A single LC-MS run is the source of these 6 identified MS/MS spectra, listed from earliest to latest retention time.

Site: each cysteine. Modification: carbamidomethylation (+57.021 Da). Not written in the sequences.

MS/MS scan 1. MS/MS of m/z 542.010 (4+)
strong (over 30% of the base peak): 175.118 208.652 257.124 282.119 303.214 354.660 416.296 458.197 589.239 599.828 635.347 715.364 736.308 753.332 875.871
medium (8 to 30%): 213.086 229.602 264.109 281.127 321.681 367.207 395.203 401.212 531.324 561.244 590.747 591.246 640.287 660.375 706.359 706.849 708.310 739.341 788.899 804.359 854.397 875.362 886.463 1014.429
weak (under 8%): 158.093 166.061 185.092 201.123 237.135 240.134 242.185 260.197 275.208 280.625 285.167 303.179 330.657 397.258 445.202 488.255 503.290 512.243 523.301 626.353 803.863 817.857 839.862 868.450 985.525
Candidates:
  ADRDMFCAGRVPEEDLKR (confidence 99%)
Fragment ions: y1-NH3 (158.093) | y1 (175.118) | y3++ (208.652) | b4++ (229.602) | internal LK (242.185) | internal AGR (285.167) | y2 (303.214) | y5-H2O++ (321.681) | y6++ (395.203) | y3 (416.296) | b4 (458.197) | y4 (531.324) | a5 (561.244) | b5 (589.239) | b10++ (590.747) | b10++ iso1 (591.246) | y10++ (599.828) | y11++ (635.347) | b11++ (640.287) | y5 (660.375) | y12-H2O++ (706.359) | y12-NH3++ (706.849) | a6 (708.310) | y12++ (715.364) | b6 (736.308) | b13++ (753.332) | y13++ (788.899) | b14++ (817.857) | y7-H2O (868.450) | b15++ (875.362) | b15++ iso1 (875.871) | y7 (886.463) | y8 (985.525)

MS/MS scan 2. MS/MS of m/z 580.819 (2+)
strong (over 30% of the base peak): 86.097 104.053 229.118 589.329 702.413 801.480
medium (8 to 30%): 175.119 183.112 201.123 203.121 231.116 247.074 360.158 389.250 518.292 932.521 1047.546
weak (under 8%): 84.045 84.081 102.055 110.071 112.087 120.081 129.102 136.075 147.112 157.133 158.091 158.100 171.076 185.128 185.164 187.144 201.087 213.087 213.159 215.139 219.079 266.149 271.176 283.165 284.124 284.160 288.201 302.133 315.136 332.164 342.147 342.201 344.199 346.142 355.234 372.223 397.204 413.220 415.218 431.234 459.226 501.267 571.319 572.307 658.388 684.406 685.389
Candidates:
  LDMVIAETLR (confidence 99%)
Fragment ions: immonium E-H2O (84.045) | immonium L/I (86.097) | immonium E (102.055) | immonium M (104.053) | immonium R-NH3 (112.087) | internal IA-CO (157.133) | y1-NH3 (158.091) | y1 (175.119) | internal IA (185.128) | internal VI-CO (185.164) | internal TL-CO (187.144) | internal AE (201.087) | a2 (201.123) | internal MV-CO (203.121) | internal VI (213.159) | internal TL (215.139) | internal DM-CO (219.079) | b2 (229.118) | internal MV (231.116) | internal DM (247.074) | y2-NH3 (271.176) | internal AET-H2O (284.124) | y2 (288.201) | internal AET (302.133) | a3 (332.164) | b3-H2O (342.147) | internal MVI (344.199) | internal DMV (346.142) | b3 (360.158) | y3-NH3 (372.223) | y3 (389.250) | internal IAET (415.218) | a4 (431.234) | b4 (459.226) | y4-NH3 (501.267) | y4 (518.292) | y5-H2O (571.319) | b5 (572.307) | y5 (589.329) | y6-H2O (684.406) | y6-NH3 (685.389) | y6 (702.413) | y7 (801.480) | y8 (932.521) | y9 (1047.546)

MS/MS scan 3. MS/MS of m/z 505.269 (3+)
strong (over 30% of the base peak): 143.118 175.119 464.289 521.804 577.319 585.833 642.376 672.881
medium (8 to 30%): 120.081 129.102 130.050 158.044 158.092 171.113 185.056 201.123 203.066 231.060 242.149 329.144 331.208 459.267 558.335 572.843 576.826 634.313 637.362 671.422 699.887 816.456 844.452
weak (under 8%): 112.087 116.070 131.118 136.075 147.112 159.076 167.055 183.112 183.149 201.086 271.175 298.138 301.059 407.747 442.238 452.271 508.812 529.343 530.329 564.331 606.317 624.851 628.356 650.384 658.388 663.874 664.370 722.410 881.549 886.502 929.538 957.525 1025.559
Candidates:
  N[Deamidated]DLQDLREQILR (confidence 99%)
Fragment ions: immonium R-NH3 (112.087) | y1-NH3 (158.092) | y1 (175.119) | a2 (203.066) | b2 (231.060) | internal LQ (242.149) | y2-NH3 (271.175) | y6++ (407.747) | y7++ (464.289) | y8++ (521.804) | y4 (529.343) | y9-H2O++ (576.826) | y9-NH3++ (577.319) | y9++ (585.833) | y10++ (642.376) | y5 (658.388) | y11++ (699.887)

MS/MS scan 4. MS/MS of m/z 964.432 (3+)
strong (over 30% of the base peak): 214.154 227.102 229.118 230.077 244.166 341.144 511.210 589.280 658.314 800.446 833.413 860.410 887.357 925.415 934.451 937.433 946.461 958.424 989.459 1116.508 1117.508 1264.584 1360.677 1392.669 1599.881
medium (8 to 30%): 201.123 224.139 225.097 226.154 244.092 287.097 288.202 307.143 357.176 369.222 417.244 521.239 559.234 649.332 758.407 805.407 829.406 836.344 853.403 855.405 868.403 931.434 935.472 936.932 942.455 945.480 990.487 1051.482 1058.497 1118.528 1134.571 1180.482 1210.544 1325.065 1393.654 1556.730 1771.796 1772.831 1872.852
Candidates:
  QIGGDGMMDITDTYKFQEGQEEERL as its M+1 isotope (confidence 90%)
Fragment ions: a2 (214.154) | b2-H2O (224.139) | internal GGD (230.077) | internal GGDG (287.097) | y2 (288.202) | y3 (417.244) | b6-NH3 (511.210) | y7 (860.410) | y15++ (936.932) | y15++ iso1 (937.433) | precursor-NH3+++ (958.424) | y8 (989.459) | y18++ (1116.508) | y9 (1117.508) | y20++ (1210.544) | y10 (1264.584) | y23++ (1325.065) | y11 (1392.669) | y14 (1771.796) | y15 (1872.852)

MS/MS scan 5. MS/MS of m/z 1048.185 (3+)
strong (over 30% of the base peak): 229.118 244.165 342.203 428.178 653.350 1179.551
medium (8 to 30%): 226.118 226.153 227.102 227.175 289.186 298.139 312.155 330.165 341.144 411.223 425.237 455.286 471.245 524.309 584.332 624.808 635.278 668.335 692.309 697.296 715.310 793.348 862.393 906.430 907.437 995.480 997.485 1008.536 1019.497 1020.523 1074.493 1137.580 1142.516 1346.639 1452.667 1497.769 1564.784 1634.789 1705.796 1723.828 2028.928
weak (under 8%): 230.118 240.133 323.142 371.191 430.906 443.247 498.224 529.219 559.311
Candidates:
  DIILESIPTDNPEAHSNLYILTGHQSTY as its M+1 isotope (confidence 90%)
Fragment ions: b2 (229.118) | internal PEA (298.139) | internal LES-H2O (312.155) | internal LES (330.165) | internal NPE (341.144) | b3 (342.203) | internal PTDN (428.178) | internal ILES (443.247) | b4 (455.286) | y4 (498.224) | b5 (584.332) | y5 (635.278) | b6-H2O (653.350) | y7 (793.348) | y8 (906.430) | y8 iso1 (907.437) | y21++ (1179.551)

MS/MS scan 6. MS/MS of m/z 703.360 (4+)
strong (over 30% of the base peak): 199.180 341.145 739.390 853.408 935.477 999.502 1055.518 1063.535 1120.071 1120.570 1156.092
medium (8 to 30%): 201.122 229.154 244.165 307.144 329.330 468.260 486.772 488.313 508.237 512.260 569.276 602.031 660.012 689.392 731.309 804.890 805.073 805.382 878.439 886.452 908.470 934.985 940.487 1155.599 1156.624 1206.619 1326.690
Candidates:
  IGNNTAIQEIFNRVSEHFSAMFKR as its M+1 isotope (confidence 85%)
Fragment ions: y8++ (512.260) | y6 (739.390) | y14++ (878.439) | y7 (886.452) | y15++ (934.985) | y16++ (999.502) | y17++ (1063.535) | y18++ (1120.071) | y18++ iso1 (1120.570) | y19++ (1155.599) | y19++ iso1 (1156.092)

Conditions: The specimen is from Homo sapiens. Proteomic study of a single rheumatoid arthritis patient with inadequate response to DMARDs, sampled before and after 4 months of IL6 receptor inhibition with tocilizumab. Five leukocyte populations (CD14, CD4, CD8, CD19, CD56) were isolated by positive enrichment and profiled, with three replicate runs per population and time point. Precursor fragmentation: HCD.